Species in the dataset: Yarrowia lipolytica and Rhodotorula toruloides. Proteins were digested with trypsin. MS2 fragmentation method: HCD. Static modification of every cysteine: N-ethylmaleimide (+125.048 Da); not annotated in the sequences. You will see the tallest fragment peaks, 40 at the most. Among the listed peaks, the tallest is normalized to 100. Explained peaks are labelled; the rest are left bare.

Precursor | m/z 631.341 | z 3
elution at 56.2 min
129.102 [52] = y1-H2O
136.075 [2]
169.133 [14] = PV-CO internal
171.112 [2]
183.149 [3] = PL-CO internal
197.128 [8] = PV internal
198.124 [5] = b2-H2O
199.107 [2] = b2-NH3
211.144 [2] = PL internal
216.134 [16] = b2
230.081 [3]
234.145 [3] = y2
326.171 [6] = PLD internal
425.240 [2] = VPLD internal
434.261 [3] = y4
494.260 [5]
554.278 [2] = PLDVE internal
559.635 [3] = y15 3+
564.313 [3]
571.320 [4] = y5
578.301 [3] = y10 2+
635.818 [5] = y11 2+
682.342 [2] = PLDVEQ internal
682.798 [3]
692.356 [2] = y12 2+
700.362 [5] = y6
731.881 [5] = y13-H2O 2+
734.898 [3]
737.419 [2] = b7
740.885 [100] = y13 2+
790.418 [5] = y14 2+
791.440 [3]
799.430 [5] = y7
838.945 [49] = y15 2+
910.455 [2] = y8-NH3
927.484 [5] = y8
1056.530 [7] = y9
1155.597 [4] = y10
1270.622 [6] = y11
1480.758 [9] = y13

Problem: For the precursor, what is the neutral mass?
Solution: It comes to 1891.001 Da, via (m/z − 1.00728) × 3.

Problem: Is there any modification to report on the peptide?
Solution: No reportable modification.

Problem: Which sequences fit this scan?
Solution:
1. SKPVPLDVEQVEHSLSK (0.99)